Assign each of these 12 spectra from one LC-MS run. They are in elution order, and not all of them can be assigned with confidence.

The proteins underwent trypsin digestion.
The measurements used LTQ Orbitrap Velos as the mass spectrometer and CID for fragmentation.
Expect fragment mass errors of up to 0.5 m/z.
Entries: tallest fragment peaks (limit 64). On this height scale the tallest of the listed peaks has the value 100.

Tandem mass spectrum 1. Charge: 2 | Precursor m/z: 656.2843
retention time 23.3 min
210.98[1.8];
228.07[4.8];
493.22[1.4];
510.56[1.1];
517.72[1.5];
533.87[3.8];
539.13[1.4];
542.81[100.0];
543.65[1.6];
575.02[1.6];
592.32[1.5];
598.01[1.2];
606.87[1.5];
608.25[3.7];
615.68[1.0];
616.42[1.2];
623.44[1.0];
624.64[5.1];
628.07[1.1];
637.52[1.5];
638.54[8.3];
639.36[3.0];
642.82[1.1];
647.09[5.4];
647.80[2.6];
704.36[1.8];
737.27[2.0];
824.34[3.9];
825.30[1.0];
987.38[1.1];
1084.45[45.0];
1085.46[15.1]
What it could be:
  VQPYSEN(deam)GM(ox)NR (confidence 95%)
Share of listed intensity explained: 82%
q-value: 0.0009
Order not shown by the fragments: V1-Q2, P3-Y4, S5-E6, G8-R11
Labelled peaks: 228.07 (b2+), 493.22 (y4+), 533.87 (y9-H2O++), 542.81 (y9++), 608.25 (y5+), 647.09 (precursor-H2O++), 704.36 (b6+), 824.34 (y7+), 825.30 (y7+ M+1), 1084.45 (y9+), 1085.46 (y9+ M+1)

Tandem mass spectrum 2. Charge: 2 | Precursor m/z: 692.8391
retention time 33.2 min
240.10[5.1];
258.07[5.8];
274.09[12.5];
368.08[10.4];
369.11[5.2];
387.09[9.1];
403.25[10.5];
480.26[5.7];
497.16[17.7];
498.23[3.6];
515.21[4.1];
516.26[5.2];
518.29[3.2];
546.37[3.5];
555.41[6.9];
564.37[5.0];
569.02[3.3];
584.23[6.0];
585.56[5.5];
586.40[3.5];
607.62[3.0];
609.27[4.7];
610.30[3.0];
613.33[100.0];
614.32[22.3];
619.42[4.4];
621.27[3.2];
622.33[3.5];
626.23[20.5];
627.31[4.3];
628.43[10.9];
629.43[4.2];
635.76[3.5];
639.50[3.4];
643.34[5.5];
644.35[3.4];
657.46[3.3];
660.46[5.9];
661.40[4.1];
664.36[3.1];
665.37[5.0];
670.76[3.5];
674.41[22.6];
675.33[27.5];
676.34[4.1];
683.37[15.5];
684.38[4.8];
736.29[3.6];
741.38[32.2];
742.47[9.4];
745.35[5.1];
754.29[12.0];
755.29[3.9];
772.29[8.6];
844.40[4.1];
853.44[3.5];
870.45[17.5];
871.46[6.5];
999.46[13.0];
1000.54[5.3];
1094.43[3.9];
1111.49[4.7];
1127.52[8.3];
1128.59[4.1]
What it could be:
  Q(deam)QQEEQPLEVR (confidence 90%)
  QQ(deam)QEEQPLEVR (confidence 5%)
The fragments leave the site open.
Share of listed intensity explained: 62%
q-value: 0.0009
Order not shown by the fragments: V10-R11
Labelled peaks, taking the likeliest candidate: 240.10 (b2-H2O+), 258.07 (b2+), 274.09 (y2+), 368.08 (b3-H2O+), 403.25 (y3+), 497.16 (b4-H2O+), 515.21 (b4+), 516.26 (y4+), 564.37 (y9++), 613.33 (y5+), 614.32 (y5+ M+1), 626.23 (b5-H2O+), 628.43 (y10++), 741.38 (y6+), 742.47 (y6+ M+1), 754.29 (b6-H2O+), 772.29 (b6+), 853.44 (y7-NH3+), 870.45 (y7+), 871.46 (y7+ M+1), 999.46 (y8+), 1000.54 (y8+ M+1), 1094.43 (b9-NH3+), 1111.49 (b9+), 1127.52 (y9+), 1128.59 (y9+ M+1)

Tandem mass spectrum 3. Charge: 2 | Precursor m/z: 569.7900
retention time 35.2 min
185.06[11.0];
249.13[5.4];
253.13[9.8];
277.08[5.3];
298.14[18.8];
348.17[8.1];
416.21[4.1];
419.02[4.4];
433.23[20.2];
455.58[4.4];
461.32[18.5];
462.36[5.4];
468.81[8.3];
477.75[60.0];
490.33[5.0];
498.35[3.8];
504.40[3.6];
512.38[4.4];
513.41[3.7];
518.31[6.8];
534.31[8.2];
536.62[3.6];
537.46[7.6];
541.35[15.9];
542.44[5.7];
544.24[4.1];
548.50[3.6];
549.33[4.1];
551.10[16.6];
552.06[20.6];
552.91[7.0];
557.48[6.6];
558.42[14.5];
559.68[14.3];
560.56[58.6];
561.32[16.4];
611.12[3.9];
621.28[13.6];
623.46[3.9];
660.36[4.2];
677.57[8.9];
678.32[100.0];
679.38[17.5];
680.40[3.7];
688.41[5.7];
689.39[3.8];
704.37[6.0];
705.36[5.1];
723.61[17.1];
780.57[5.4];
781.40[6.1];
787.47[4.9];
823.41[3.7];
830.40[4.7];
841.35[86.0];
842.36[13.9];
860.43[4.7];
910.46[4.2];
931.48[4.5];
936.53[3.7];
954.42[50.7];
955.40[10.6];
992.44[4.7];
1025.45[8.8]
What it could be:
  IALYGSN(deam)ANSK (confidence 95%)
Share of listed intensity explained: 66%
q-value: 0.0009
Order not shown by the fragments: N7-A8, N9-S10
Labelled peaks: 185.06 (b2+), 298.14 (b3+), 348.17 (y3+), 433.23 (a4+), 461.32 (b4+), 462.36 (b4+ M+1), 468.81 (y9-H2O++), 477.75 (y9++), 490.33 (a5+), 518.31 (b5+), 534.31 (y5+), 560.56 (precursor-H2O++), 621.28 (y6+), 660.36 (y7-H2O+), 678.32 (y7+), 679.38 (y7+ M+1), 823.41 (y8-H2O+), 841.35 (y8+), 842.36 (y8+ M+1), 954.42 (y9+), 955.40 (y9+ M+1), 992.44 (b10+), 1025.45 (y10+)

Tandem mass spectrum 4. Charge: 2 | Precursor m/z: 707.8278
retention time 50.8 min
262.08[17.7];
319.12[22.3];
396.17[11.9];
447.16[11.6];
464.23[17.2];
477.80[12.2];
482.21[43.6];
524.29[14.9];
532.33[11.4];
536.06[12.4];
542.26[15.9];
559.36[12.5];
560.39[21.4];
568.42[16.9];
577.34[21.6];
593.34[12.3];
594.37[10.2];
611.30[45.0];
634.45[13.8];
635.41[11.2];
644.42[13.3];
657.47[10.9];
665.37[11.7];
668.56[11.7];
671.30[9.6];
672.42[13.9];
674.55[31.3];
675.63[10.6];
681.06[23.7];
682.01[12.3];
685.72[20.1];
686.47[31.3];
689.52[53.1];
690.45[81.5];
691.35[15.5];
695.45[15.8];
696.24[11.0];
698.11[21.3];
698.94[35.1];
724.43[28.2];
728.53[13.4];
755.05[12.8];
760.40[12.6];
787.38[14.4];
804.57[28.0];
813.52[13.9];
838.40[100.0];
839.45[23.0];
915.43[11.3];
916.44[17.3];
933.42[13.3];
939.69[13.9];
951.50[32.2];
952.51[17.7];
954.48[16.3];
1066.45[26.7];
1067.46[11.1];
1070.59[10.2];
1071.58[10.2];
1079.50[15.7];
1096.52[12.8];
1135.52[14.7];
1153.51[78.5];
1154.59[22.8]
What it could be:
  FNSDINLEYN(deam)GK (confidence 95%)
Share of listed intensity explained: 50%
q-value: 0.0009
Order not shown by the fragments: N10-K12
Labelled peaks: 262.08 (b2+), 319.12 (y3+), 447.16 (b4-NH3+), 464.23 (b4+), 482.21 (y4+), 559.36 (b5-H2O+), 577.34 (b5+ or y10++), 611.30 (y5+), 634.45 (y11++), 698.94 (precursor-H2O++), 724.43 (y6+), 787.38 (b7-NH3+), 838.40 (y7+), 839.45 (y7+ M+1), 915.43 (b8-H2O+), 916.44 (b8-NH3+), 933.42 (b8+), 951.50 (y8+), 952.51 (y8+ M+1), 1066.45 (y9+), 1067.46 (y9+ M+1), 1079.50 (b9-NH3+), 1096.52 (b9+), 1135.52 (y10-H2O+), 1153.51 (y10+), 1154.59 (y10+ M+1)

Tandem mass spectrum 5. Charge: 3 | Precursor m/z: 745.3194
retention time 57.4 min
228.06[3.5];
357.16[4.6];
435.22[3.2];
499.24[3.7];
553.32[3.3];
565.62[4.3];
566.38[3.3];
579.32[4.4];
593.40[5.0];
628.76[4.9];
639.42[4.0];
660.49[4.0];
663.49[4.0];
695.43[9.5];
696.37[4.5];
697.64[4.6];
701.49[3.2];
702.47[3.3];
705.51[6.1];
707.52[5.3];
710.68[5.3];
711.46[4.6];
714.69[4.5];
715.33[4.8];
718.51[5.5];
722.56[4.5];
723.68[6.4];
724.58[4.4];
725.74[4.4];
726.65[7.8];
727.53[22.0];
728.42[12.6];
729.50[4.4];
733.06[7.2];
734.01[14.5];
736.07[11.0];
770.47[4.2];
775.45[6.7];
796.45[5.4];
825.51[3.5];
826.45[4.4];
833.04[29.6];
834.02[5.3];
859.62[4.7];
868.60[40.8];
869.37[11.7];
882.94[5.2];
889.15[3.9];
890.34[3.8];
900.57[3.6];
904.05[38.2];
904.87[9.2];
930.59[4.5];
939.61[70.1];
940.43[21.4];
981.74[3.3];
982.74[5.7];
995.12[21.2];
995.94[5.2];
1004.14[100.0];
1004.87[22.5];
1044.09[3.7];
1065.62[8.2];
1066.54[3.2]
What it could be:
  NLEAAAN(deam)GEHDEWTEMYPR (confidence 90%)
Share of listed intensity explained: 52%
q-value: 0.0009
Order not shown by the fragments: N1-L2, G8-W13, E15-M16, Y17-R19
Labelled peaks: 357.16 (b3+), 435.22 (y3+), 499.24 (b5+), 695.43 (y5+), 696.37 (y5+ M+1), 770.47 (b14++), 775.45 (y12++), 796.45 (y6+), 833.04 (y13++), 868.60 (y14++), 900.57 (b16++), 904.05 (y15++), 939.61 (y16++), 995.12 (y17-H2O++), 1004.14 (y17++)

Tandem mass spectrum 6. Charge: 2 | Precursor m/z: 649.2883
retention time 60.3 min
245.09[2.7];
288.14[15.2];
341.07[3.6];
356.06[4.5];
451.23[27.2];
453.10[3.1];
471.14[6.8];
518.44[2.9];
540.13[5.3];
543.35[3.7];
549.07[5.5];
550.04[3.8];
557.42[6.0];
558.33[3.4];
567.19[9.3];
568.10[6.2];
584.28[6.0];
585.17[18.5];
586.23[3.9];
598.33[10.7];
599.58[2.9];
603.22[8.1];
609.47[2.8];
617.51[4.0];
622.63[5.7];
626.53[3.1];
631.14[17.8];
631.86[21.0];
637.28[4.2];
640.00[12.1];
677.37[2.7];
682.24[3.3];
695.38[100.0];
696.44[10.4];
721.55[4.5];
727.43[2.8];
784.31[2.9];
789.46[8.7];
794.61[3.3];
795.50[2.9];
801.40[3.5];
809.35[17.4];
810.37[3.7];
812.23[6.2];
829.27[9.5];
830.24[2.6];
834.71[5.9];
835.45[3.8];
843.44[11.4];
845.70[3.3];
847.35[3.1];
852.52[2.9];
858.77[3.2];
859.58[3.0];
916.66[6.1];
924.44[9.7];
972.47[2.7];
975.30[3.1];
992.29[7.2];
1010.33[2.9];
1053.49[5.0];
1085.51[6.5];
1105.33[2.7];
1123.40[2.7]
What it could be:
  EDEN(deam)NPFYLR (confidence 85%)
  EDENN(deam)PFYLR (confidence 15%)
The fragments leave the site open.
Share of listed intensity explained: 54%
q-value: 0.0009
Order not shown by the fragments: E1-D2
Labelled peaks, taking the likeliest candidate: 245.09 (b2+), 288.14 (y2+), 356.06 (b3-H2O+), 451.23 (y3+), 471.14 (b4-H2O+), 585.17 (b5-H2O+), 598.33 (y4+), 603.22 (b5+), 677.37 (y5-H2O+), 682.24 (b6-H2O+), 695.38 (y5+), 696.44 (y5+ M+1), 809.35 (y6+), 810.37 (y6+ M+1), 829.27 (b7-H2O+), 847.35 (b7+), 924.44 (y7+), 992.29 (b8-H2O+), 1010.33 (b8+), 1053.49 (y8+), 1123.40 (b9+)

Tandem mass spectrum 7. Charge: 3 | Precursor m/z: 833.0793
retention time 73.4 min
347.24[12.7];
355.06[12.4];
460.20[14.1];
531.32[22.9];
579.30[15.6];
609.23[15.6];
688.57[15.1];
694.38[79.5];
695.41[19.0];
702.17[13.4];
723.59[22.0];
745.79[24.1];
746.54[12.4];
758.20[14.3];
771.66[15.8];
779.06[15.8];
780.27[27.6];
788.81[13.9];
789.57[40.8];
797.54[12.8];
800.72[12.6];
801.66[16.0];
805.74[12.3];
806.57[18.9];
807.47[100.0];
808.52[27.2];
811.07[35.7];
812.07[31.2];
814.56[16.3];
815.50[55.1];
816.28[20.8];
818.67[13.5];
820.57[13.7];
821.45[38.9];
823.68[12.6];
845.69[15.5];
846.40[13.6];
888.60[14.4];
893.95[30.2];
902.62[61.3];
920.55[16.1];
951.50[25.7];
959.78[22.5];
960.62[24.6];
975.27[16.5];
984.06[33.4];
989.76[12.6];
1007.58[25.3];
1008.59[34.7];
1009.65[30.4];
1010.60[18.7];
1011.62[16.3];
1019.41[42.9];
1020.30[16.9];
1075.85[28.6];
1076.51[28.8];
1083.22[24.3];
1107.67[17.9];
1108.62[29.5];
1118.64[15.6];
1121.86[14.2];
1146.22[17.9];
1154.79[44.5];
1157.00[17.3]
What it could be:
  NAM(ox)FVPHYTLN(deam)ANSIIYALN(deam)GR (confidence 70%)
  NAM(ox)FVPHYTLNAN(deam)SIIYALN(deam)GR (confidence 10%)
The fragments leave the site open.
Labelled peaks, taking the likeliest candidate: 347.24 (y3+), 460.20 (y4+), 531.32 (y5+), 579.30 (b5+), 694.38 (y6+), 695.41 (y6+ M+1), 745.79 (b13++), 771.66 (y20+++), 789.57 (b14++), 807.47 (y7+), 808.52 (y7+ M+1), 902.62 (b16++ or y8-H2O+), 920.55 (y8+), 984.06 (b17++), 1007.58 (y9+), 1019.41 (b18++), 1083.22 (y19++)

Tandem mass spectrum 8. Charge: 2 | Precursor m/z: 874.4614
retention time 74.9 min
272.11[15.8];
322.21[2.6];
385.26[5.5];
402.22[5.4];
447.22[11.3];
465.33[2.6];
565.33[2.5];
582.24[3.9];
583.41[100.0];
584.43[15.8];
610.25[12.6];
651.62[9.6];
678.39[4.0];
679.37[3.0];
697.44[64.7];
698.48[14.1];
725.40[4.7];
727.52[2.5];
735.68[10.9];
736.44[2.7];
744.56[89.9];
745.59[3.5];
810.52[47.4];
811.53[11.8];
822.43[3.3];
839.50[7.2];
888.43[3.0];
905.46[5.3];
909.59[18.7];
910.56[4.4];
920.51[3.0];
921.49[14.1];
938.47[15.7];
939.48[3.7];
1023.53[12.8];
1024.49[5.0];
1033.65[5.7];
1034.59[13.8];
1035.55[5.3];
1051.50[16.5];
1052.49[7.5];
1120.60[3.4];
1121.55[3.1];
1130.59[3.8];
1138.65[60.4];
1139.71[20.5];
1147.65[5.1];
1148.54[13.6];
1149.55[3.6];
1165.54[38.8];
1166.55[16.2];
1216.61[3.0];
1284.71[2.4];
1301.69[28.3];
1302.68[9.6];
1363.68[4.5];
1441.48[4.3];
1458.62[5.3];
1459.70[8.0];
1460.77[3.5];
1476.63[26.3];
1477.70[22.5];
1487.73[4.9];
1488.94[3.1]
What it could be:
  FIWYN(deam)NVINPTLPR (confidence 95%)
  FIWYNN(deam)VINPTLPR (confidence 5%)
The fragments leave the site open.
Share of listed intensity explained: 92%
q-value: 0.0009
Order not shown by the fragments: F1-I2, P10-T11, P13-R14
Labelled peaks, taking the likeliest candidate: 272.11 (y2+), 385.26 (y3+), 447.22 (b3+), 565.33 (y5-H2O+), 582.24 (a4+), 583.41 (y5+), 584.43 (y5+ M+1), 610.25 (b4+), 651.62 (y11++), 697.44 (y6+), 698.48 (y6+ M+1), 725.40 (b5+), 744.56 (y12++), 810.52 (y7+), 811.53 (y7+ M+1), 822.43 (b6-NH3+), 839.50 (b6+), 909.59 (y8+), 910.56 (y8+ M+1), 920.51 (b7-H2O+), 921.49 (b7-NH3+), 938.47 (b7+), 939.48 (b7+ M+1), 1023.53 (y9+), 1024.49 (y9+ M+1), 1033.65 (b8-H2O+), 1034.59 (b8-NH3+), 1035.55 (b8-NH3+ M+1), 1051.50 (b8+), 1052.49 (b8+ M+1), 1120.60 (y10-H2O+), 1138.65 (y10+), 1139.71 (y10+ M+1), 1147.65 (b9-H2O+), 1148.54 (b9-NH3+), 1149.55 (b9-NH3+ M+1), 1165.54 (b9+), 1166.55 (b9+ M+1), 1284.71 (y11-NH3+), 1301.69 (y11+), 1302.68 (y11+ M+1), 1363.68 (b11+), 1459.70 (b12-NH3+), 1460.77 (b12-NH3+ M+1), 1476.63 (b12+), 1477.70 (b12+ M+1), 1487.73 (y12+)

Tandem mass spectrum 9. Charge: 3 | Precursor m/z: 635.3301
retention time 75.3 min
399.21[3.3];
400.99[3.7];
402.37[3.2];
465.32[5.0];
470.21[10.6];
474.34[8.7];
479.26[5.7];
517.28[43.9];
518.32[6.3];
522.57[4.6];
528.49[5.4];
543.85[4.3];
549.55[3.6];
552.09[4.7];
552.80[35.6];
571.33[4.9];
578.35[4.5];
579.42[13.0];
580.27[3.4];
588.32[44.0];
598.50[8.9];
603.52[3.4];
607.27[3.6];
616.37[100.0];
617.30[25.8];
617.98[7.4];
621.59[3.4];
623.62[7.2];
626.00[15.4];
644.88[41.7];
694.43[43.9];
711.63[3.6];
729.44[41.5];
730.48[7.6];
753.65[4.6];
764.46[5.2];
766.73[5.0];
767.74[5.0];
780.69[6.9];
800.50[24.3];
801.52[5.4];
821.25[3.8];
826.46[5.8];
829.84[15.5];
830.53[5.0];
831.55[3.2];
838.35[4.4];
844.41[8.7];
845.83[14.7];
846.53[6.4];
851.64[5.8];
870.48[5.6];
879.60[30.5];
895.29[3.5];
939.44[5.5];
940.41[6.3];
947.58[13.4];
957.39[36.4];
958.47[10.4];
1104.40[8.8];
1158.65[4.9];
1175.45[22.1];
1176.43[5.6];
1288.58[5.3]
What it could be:
  NVGQGGDDTLFALVN(deam)GVVK (confidence 98%)
Share of listed intensity explained: 79%
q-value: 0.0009
Order not shown by the fragments: N1-V2, G3-Q4, G5-T9, G16-V17
Labelled peaks: 399.21 (b4+), 402.37 (y4+), 470.21 (b10-H2O++), 474.34 (y9++), 479.26 (b10++), 517.28 (y5+), 518.32 (y5+ M+1), 552.80 (b11++), 579.42 (b12-H2O++), 588.32 (b12++), 616.37 (y6+), 617.30 (y6+ M+1), 644.88 (b13++), 694.43 (b14++), 729.44 (y7+), 730.48 (y7+ M+1), 800.50 (y8+), 801.52 (y8+ M+1), 829.84 (b17++), 844.41 (b9+), 845.83 (y17++), 879.60 (b18++), 939.44 (b10-H2O+), 940.41 (b10-NH3+), 947.58 (y9+), 957.39 (b10+), 958.47 (b10+ M+1), 1104.40 (b11+), 1175.45 (b12+), 1176.43 (b12+ M+1), 1288.58 (b13+)

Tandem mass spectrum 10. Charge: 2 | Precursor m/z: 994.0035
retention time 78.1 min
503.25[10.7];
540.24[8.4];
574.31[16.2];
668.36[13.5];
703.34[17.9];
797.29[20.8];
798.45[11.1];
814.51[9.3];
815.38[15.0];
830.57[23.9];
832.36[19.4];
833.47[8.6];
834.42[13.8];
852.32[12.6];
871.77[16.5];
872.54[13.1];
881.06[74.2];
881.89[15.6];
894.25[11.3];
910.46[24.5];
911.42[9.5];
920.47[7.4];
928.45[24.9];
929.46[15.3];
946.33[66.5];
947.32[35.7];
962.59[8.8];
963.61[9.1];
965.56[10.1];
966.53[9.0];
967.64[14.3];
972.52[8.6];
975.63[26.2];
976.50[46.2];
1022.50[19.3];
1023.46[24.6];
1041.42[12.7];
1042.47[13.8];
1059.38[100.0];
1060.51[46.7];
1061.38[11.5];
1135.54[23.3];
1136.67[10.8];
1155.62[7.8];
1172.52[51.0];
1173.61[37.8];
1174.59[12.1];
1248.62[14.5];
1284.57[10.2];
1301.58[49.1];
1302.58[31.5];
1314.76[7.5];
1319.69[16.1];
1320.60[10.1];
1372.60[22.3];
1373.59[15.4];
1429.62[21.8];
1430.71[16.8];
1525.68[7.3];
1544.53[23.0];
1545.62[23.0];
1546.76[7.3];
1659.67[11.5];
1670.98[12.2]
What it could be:
  LLTDN(deam)GAEILNEEAWGLK (confidence 90%)
Share of listed intensity explained: 63%
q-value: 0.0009
Order not shown by the fragments: W15-K18
Labelled peaks: 503.25 (y4+), 540.24 (b5-H2O+), 574.31 (y5+), 703.34 (y6+), 797.29 (b8-H2O+), 798.45 (b8-H2O+ M+1), 815.38 (b8+ or y7-NH3+), 830.57 (y15++), 832.36 (y7+), 833.47 (y7+ M+1), 881.06 (y16++), 946.33 (y8+), 947.32 (y8+ M+1), 1023.46 (b10-H2O+), 1041.42 (b10+), 1059.38 (y9+), 1060.51 (y9+ M+1), 1172.52 (y10+), 1173.61 (y10+ M+1), 1284.57 (b12+), 1301.58 (y11+), 1302.58 (y11+ M+1), 1372.60 (y12+), 1373.59 (y12+ M+1), 1429.62 (y13+), 1430.71 (y13+ M+1), 1544.53 (y14+), 1545.62 (y14+ M+1), 1659.67 (y15+)

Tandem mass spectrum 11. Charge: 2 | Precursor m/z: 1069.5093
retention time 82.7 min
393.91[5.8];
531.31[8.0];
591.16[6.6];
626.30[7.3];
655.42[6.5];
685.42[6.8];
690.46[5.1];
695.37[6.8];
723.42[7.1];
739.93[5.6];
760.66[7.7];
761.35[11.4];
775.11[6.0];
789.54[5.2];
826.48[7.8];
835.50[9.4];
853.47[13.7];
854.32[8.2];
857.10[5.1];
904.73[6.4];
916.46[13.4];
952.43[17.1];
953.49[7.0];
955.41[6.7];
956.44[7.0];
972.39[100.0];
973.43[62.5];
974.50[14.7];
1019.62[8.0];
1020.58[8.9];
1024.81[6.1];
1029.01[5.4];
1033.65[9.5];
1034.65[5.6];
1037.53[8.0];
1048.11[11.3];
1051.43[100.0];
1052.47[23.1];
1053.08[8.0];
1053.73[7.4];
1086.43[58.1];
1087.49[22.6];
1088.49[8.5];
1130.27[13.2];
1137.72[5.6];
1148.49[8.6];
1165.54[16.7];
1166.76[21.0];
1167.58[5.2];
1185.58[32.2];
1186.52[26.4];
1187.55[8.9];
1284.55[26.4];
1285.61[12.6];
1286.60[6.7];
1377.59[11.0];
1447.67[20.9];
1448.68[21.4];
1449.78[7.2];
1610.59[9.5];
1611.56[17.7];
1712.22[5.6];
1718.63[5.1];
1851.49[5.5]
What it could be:
  VPAGTTYYVVNPDN(deam)DENLR (confidence 50%)
  VPAGTTYYVVNPDNDENLR via the M+1 peak (confidence 40%)
  VPAGTTYYVVNPDNDEN(deam)LR (confidence 10%)
Labelled peaks, taking the likeliest candidate: 531.31 (y4+), 690.46 (b7+), 761.35 (y6+), 835.50 (b8-H2O+), 853.47 (b8+), 854.32 (b8+ M+1), 857.10 (y14++), 952.43 (b9+), 953.49 (b9+ M+1), 955.41 (y8-H2O+), 956.44 (y8-NH3+), 973.43 (y8+), 974.50 (y8+ M+1), 1033.65 (b10-H2O+), 1034.65 (b10-H2O+ M+1), 1051.43 (b10+), 1052.47 (b10+ M+1), 1087.49 (y9+), 1088.49 (y9+ M+1), 1148.49 (b11-NH3+), 1165.54 (b11+), 1186.52 (y10+), 1187.55 (y10+ M+1), 1285.61 (y11+), 1286.60 (y11+ M+1), 1377.59 (b13+), 1448.68 (y12+), 1449.78 (y12+ M+1), 1718.63 (b16-H2O+)

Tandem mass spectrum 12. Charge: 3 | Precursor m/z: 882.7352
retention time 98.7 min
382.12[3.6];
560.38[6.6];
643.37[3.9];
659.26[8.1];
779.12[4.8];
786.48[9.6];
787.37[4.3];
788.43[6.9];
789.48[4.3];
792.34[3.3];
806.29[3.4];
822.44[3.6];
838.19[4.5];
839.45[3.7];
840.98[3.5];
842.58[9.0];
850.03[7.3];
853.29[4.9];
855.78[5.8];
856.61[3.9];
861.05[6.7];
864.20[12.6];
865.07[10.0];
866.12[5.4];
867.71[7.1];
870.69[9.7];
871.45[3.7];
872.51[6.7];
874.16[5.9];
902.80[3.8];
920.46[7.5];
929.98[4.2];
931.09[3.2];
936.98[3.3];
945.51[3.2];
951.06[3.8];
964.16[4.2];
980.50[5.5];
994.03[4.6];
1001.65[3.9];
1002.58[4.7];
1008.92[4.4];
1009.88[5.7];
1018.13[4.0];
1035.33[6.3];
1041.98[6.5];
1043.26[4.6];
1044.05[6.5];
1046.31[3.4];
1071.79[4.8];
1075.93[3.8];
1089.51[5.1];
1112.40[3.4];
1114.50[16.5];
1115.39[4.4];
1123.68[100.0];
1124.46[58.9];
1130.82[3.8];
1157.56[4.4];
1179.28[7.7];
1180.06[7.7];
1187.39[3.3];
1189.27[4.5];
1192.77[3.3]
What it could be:
  GTLQPDNTHSDEFDSDVEVGDLQK (confidence 60%)
  GTLQPDNTHSNEFDSDVEVGDLQK via the M+1 peak (confidence 15%)
Labelled peaks, taking the likeliest candidate: 560.38 (y5+), 659.26 (y6+), 786.48 (y21-H2O+++), 788.43 (y7+), 789.48 (y7+ M+1), 864.20 (y23+++), 1002.58 (y9+), 1018.13 (y18++), 1089.51 (y10+), 1123.68 (y20++)